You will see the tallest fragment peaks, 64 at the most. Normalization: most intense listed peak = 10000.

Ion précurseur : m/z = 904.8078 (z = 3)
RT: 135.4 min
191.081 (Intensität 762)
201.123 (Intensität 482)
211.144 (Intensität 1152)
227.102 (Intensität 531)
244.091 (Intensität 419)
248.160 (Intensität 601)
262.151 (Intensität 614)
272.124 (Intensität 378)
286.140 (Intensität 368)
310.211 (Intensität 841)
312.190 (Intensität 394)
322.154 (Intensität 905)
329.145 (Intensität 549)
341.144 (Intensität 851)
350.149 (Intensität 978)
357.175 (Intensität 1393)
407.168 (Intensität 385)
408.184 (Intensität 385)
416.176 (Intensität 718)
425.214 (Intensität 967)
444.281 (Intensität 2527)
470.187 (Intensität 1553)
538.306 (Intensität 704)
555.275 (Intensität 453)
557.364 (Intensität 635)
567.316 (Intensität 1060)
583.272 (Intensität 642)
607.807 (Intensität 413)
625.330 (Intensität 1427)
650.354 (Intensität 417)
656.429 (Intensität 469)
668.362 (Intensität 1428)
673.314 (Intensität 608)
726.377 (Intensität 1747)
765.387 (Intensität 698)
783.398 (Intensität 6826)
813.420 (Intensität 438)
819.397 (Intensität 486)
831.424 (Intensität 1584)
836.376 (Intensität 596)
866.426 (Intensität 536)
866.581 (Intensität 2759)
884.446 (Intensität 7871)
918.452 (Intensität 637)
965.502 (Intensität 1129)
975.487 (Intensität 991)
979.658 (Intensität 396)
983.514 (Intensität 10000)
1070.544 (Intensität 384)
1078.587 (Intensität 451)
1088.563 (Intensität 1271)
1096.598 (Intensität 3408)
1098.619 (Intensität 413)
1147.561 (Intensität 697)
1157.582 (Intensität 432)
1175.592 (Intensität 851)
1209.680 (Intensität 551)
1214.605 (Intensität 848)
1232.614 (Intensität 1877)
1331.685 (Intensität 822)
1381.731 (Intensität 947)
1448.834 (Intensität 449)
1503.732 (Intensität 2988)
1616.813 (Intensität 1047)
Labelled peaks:
201.123 → internal-LS
211.144 → internal-PL
244.091 → internal-GAD
262.151 → y2+
272.124 → internal-VGD
286.140 → internal-GDL
312.190 → internal-PLT
329.145 → internal-GVGD
341.144 → internal-GADP
357.175 → b4+
408.184 → y3-NH3+
425.214 → y3+
567.316 → b6+
625.330 → y5+
650.354 → b7-H2O+
668.362 → b7+
726.377 → y6+
765.387 → y7-H2O+
783.398 → y7+
813.420 → b8-H2O+
831.424 → b8+
884.446 → y8+
918.452 → b9+
965.502 → y9-H2O+
983.514 → y9+
1070.544 → b11-H2O+
1078.587 → y10-H2O+
1088.563 → b11+
1096.598 → y10+
1157.582 → b12-H2O+
1175.592 → b12+
1209.680 → y11+
1214.605 → b13-H2O+
1232.614 → b13+
1331.685 → b14+
1381.731 → y13+
1503.732 → b16+
1616.813 → b17+
Best match: LGADPLTYSGLSGVGDLIVTGTSIYSR 99%
PTMs: none
Molecular formula: C120H194N30O41
Monoisotopic mass: 2711.4018 Da
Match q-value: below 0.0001
Protein match: Glycerol-3-phosphate dehydrogenase [NAD(P)+] (gpsA, Q93D83)
Species: Streptococcus mutans
Precursor neutral mass: 2711.402 Da

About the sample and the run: The sample was sourced from Streptococcus mutans serotype C. Conditions of this sample: material: cytoplasmic membrane; medium: Terleckyj defined medium; genotype: wild type. Proteins were proteolysed with trypsin. The measurements were made on Q Exactive HF.